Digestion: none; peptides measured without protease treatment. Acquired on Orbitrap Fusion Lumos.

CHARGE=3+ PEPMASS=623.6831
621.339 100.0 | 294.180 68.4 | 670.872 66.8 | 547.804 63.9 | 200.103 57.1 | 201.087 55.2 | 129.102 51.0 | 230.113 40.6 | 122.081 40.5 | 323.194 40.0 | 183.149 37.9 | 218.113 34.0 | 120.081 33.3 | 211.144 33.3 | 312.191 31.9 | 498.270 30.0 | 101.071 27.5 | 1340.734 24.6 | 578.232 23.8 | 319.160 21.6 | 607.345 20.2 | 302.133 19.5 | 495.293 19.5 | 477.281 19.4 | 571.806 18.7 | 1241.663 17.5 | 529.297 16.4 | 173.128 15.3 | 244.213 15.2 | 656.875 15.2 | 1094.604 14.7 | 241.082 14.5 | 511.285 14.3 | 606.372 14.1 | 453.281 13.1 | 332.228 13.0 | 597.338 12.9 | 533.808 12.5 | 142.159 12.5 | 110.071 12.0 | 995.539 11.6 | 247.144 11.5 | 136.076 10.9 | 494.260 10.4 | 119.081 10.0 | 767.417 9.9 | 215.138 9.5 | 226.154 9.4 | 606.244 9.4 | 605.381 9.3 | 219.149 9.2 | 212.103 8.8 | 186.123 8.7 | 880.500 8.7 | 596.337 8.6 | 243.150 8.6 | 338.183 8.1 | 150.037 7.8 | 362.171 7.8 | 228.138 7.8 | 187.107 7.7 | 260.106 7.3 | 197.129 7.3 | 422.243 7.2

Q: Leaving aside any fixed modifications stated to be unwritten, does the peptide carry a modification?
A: Nope.

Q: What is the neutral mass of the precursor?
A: Subtract 1.00728 from the m/z and multiply the result by 3: 1868.027 Da.

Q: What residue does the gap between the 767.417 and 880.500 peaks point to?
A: gap=113.083; residue=leucine or isoleucine (L/I); residue mass=113.084

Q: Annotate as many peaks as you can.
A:
m/z 218.113: y2 +QA
m/z 319.160: y3 +T
m/z 529.297: y5 +PL
m/z 338.183: b3 +SLH
m/z 767.417: b7
m/z 880.500: b8 +I
m/z 995.539: b9 +D
m/z 498.270: b9++
m/z 1094.604: b10 +V
m/z 547.804: b10++
m/z 1241.663: b11 +F
m/z 621.339: b11++
m/z 1340.734: b12 +V
m/z 670.872: b12++
m/z 200.103: y2-H2O
m/z 201.087: y2-NH3
m/z 302.133: y3-NH3
m/z 511.285: y5-H2O
m/z 173.128: a2
m/z 183.149: int PL-CO
m/z 197.129: int VP
m/z 211.144: int PL
m/z 212.103: int TQ-H2O
m/z 215.138: int LT
m/z 219.149: int VF-CO
m/z 230.113: int TQ
m/z 247.144: int VF
m/z 294.180: int PLT-H2O
m/z 312.191: int PLT
m/z 362.171: int DVF
m/z 101.071: imm(Q)
m/z 110.071: imm(H)
m/z 120.081: imm(F)

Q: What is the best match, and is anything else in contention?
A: SLHKLGMIDVFVPLTQA
Match probability: 0.99

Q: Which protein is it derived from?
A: Chorion class high-cysteine HCB protein 13-like (LOC103507681, A0A1S3CYF9), residues 54 to 70.

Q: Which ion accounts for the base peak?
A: At m/z 621.339: b11++, corresponding to the first 11 residues (SLHKLGMIDVF), charge 2+.

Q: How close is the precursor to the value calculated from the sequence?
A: With a calculated m/z of 623.6816, the error comes to +2.4 ppm.